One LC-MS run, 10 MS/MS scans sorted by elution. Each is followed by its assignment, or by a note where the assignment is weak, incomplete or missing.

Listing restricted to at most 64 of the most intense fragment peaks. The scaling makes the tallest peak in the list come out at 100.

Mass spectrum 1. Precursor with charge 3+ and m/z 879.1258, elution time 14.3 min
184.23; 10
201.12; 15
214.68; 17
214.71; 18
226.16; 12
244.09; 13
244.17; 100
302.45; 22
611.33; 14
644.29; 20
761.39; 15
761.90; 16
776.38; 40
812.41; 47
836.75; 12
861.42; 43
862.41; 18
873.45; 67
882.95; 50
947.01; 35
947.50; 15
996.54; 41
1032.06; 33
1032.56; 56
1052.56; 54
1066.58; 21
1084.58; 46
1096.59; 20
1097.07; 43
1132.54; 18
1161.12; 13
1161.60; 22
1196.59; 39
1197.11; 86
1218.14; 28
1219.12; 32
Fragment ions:
b2	201.12
y2-18	226.16
int NE	244.09
y2	244.17
y9(2+)	611.33
b6	644.29
y12(2+)	761.39
y12(2+) 13C	761.90
b14(2+)	776.38
prec-17(3+)	873.45
y14(2+)	882.95
y15(2+)	947.01
y16(2+)	996.54
y17(2+)	1032.06
y17(2+) 13C	1032.56
y8-18	1066.58
y8	1084.58
y18(2+)	1096.59
b19(2+)	1132.54
y19(2+)	1161.12
b20(2+)	1196.59
y20(2+)	1218.14
Possible peptides:
#1 SLNEEAVKKDNSVHW(ox)ERPQKPK | tentative
#2 SLNEEAVKKDNSVHWERP(ox)QKPK | doubtful
The fragments leave the site open.

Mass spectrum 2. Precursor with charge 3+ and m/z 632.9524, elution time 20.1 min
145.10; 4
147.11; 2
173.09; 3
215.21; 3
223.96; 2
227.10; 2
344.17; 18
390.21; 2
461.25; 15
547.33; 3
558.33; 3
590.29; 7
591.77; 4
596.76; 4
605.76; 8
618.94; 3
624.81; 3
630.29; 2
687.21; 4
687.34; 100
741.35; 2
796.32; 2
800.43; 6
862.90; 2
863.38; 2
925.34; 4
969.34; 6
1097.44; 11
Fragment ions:
a2	145.10
b2	173.09
int PE	227.10
y6(2+)	344.17
y3	390.21
y4	461.25
y5	590.29
b11-18(2+)	596.76
b11(2+)	605.76
y6	687.34
y7	800.43
b9	969.34
b10	1097.44
Possible peptides:
#1 ATEDEGSEQKIPEATNR with a sodium ion in place of a proton (+21.982 Da) (unlocalised) | tentative

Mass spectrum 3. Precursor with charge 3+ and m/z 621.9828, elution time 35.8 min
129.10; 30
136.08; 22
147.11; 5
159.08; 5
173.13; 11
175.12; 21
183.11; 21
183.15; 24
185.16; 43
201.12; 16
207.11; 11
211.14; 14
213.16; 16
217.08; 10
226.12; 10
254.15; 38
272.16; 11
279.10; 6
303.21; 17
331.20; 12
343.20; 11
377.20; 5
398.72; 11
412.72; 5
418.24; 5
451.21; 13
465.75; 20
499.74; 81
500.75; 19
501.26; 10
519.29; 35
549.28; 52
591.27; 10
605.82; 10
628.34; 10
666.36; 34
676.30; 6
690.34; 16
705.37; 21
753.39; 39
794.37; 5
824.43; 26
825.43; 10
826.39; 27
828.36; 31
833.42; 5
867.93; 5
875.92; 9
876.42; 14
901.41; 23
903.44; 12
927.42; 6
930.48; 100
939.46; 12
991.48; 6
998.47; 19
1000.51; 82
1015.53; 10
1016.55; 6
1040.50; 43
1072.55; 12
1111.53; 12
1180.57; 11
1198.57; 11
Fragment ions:
y1-18	129.10
Y immonium	136.08
y1	147.11
a2	185.16
b2	213.16
y2	303.21
y6(2+)	377.20
b6(2+)	412.72
y3	418.24
y4	519.29
b10-17(2+)	591.27
y5	666.36
y6	753.39
b6	824.43
y13(2+)	826.39
y14(2+)	875.92
y14(2+) 13C	876.42
y8	939.46
b8	1040.50
b9	1111.53
b10-18	1180.57
b10	1198.57
Possible peptides:
#1 LVYREYTDASFTN(deam)RK | confident
Molecular formula: C83H126N22O27; Theoretical neutral mass: 1862.9163 Da; Protein's organism: Homo sapiens

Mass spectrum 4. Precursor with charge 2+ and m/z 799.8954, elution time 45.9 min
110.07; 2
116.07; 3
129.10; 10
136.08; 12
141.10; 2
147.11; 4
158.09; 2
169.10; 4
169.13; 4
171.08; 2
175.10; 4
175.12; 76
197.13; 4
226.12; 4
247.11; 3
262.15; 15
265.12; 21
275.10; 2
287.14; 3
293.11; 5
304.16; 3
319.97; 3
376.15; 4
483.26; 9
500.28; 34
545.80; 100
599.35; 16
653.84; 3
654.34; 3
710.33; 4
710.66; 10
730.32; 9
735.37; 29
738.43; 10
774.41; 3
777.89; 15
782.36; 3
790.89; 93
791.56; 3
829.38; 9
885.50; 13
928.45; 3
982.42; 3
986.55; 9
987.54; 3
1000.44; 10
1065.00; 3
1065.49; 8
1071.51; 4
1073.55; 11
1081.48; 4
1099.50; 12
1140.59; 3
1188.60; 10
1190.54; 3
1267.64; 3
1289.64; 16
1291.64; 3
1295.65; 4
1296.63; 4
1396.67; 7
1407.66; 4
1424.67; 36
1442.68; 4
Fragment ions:
Y immonium	136.08
y1-17	158.09
int VP-28	169.13
y1	175.12
int VP	197.13
a2	265.12
b2-18	275.10
y2-17	287.14
b2	293.11
y2	304.16
b3-18	376.15
y4-17	483.26
y4	500.28
y9(2+)	545.80
y5	599.35
y11(2+)	653.84
y11(2+) 13C	654.34
y12(2+)	735.37
y6-17	738.43
prec-18(2+)	790.89
y7-17	885.50
b8-18	982.42
y8-17	986.55
b8	1000.44
a9	1071.51
b9-18	1081.48
b9	1099.50
y10-17	1188.60
y11-17	1289.64
a12	1396.67
b12	1424.67
Possible peptides:
#1 Q(deam)YTDSTFRVPVER | confident
Molecular formula: C70H107N19O24; Theoretical neutral mass: 1597.7736 Da; Protein's organism: Homo sapiens

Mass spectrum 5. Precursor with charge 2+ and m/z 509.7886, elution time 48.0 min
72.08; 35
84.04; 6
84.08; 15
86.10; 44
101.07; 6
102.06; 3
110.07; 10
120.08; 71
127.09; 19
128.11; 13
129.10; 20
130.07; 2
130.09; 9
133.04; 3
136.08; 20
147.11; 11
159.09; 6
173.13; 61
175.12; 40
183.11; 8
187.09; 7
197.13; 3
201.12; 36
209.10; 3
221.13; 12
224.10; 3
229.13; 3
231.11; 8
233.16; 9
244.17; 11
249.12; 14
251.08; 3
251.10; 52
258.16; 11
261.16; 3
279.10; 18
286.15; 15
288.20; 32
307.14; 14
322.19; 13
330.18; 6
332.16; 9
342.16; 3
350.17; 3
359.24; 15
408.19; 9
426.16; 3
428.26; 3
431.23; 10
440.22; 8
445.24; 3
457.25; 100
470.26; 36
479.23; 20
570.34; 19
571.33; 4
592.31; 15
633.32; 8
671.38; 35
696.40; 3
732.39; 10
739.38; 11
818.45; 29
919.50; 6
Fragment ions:
V immonium	72.08
L/I immonium	86.10
F immonium	120.08
a2	173.13
y1	175.12
b2-18	183.11
b2	201.12
int TF-28	221.13
y4(2+)	229.13
int TF-18	231.11
int TF	249.12
b3-18	330.18
int TFT-18	332.16
int TFT	350.17
b4-18	431.23
y4-17	440.22
y4	457.25
y5	570.34
y6	671.38
y7	818.45
y8	919.50
Possible peptides:
#1 VTFTIPANR | confident
Molecular formula: C46H75N13O13; Theoretical neutral mass: 1017.5607 Da; Protein's organism: Homo sapiens; Specificity: one end was not made by the enzyme

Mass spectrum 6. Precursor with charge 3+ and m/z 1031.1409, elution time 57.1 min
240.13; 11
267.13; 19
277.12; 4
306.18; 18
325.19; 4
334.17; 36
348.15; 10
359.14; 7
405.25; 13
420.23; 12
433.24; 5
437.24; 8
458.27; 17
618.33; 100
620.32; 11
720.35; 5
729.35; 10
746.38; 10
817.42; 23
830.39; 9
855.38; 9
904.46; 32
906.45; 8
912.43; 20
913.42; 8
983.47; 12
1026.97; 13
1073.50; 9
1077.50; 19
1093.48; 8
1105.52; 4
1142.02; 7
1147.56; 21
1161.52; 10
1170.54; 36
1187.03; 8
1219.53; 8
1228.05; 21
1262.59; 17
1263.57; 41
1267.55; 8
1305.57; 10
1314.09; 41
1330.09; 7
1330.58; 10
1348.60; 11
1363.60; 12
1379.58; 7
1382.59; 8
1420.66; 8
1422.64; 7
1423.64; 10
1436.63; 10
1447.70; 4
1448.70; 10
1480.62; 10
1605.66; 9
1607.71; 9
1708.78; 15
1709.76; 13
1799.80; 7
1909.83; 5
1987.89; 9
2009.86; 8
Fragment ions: no ion series assigned
Possible peptides: unknown

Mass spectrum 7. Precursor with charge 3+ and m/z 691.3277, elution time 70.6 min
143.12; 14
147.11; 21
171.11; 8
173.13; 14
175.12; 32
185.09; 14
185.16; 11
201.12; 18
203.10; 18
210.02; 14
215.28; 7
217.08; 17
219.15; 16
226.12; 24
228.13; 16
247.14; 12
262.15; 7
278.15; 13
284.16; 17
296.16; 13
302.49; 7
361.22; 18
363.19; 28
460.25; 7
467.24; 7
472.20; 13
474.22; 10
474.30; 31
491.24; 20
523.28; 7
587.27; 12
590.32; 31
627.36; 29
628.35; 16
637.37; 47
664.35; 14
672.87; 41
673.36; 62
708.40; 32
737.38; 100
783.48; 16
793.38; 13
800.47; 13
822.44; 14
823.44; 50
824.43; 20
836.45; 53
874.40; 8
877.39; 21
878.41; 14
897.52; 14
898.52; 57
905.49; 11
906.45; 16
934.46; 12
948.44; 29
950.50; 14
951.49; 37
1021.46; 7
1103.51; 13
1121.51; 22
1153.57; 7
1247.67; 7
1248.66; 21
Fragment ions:
a2	173.13
y1	175.12
b2	201.12
y2	262.15
y3	361.22
y8-18(2+)	467.24
b7	673.36
y7	836.45
y8-17	934.46
y8	951.49
Possible peptides:
#1 VTGKTGEEAC(cam)SDLFSQVSR as its M+1 isotope | leaning

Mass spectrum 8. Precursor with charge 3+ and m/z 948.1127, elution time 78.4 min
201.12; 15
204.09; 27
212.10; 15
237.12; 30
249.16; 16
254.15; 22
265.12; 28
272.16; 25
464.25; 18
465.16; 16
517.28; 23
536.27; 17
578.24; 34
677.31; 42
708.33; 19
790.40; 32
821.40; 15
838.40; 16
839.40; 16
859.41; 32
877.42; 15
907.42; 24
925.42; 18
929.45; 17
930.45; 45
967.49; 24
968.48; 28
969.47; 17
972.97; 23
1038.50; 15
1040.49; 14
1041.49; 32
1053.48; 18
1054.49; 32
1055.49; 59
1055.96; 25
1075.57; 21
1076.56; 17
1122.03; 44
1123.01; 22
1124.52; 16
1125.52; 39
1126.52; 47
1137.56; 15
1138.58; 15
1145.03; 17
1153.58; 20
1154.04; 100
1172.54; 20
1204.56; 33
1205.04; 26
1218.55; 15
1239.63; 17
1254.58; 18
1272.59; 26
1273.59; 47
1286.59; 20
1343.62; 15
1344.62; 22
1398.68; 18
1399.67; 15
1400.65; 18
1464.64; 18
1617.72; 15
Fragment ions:
b3-18	254.15
b3	272.16
y4	464.25
b5	536.27
y6	708.33
y7	821.40
y8	968.48
y9	1055.49
y18(2+)	1055.96
y20-64(2+)	1122.03
y20-18(2+)	1145.03
y20(2+)	1154.04
y21(2+)	1204.56
y10	1218.55
y12-64	1400.65
y12	1464.64
Possible peptides:
#1 GITYTPVSSTNEKDMYSFLEDM(ox)GLK | fairly confident
Molecular formula: C124H192N28O44S2; Theoretical neutral mass: 2841.3089 Da; Protein's organism: Homo sapiens; Specificity: one end was not made by the enzyme

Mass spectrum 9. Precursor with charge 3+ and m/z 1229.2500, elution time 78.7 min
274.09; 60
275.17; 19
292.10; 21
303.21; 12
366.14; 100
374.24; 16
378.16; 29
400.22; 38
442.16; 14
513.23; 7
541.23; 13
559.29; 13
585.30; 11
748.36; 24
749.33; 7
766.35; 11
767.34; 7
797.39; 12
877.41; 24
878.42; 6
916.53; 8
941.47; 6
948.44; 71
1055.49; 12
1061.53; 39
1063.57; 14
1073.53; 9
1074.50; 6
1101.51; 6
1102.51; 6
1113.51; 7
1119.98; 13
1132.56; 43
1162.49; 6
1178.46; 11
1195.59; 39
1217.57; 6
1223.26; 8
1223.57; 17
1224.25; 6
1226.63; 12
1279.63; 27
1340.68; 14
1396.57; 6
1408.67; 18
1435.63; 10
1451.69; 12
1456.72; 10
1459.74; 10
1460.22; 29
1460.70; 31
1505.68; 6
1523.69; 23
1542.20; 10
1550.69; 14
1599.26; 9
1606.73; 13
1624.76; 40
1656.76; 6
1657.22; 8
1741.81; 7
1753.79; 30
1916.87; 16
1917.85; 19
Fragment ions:
y3	275.17
y4	374.24
b6-17	749.33
b6	766.35
y10	916.53
y11	1063.57
b9	1101.51
b9 13C	1102.51
prec-17(3+)	1223.26
y12	1226.63
y13	1340.68
y27-17(2+)	1451.69
y14-18	1459.74
y27(2+)	1460.22
y14-17	1460.70
b28(2+)	1606.73
Possible peptides:
#1 NVQFNYPHTSVTDVTQN(deam)NFHNYFGGSEIVVAGK as its M+1 isotope | doubtful
#2 NVQFNYPHTSVTDVTQ(deam)NN(deam)FHNYFGGSEIVVAGK | doubtful
#3 NVQFNYPHTSVTDVTQ(deam)N(deam)NFHNYFGGSEIVVAGK | doubtful
#4 NVQFNYPHTSVTDVTQN(deam)N(deam)FHNYFGGSEIVVAGK | doubtful

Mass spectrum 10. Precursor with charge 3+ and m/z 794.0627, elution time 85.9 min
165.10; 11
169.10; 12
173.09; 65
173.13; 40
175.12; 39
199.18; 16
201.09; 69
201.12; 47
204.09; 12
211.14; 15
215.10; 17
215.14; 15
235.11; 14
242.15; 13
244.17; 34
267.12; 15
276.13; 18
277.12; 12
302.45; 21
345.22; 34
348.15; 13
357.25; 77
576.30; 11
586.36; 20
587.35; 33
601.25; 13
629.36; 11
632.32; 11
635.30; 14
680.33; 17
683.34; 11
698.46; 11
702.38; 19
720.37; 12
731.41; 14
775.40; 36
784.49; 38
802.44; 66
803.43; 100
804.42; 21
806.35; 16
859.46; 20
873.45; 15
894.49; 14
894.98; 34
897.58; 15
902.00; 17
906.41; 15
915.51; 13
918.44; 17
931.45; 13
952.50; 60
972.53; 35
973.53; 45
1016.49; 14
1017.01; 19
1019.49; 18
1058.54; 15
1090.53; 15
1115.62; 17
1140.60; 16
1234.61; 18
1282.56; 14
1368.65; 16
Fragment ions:
a2	173.09
y1	175.12
b2	201.09
y3	345.22
b3	348.15
y5	587.35
y6	702.38
y7	803.43
y15(2+)	859.46
y16(2+)	894.98
y9	973.53
y18(2+)	1017.01
y11	1234.61
Possible peptides:
#1 AEFQ(deam)DALEKLNM(ox)GITDLQ(deam)GLR | fairly confident
#2 AEFQ(deam)DALEKLN(deam)M(ox)GITDLQGLR | doubtful
The fragments leave the site open.
Molecular formula: C102H166N26O37S; Theoretical neutral mass: 2379.1628 Da

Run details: Taxon: Homo sapiens. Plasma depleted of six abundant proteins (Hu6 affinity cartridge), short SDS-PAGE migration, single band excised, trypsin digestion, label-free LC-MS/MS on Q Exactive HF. Sample details: material: depleted plasma; time: baseline; treatment: none (pre-treatment); clinical group: axial spondyloarthritis, responder. The peptides come from proteins digested with trypsin. Measurements were performed with Q Exactive HF as the instrument.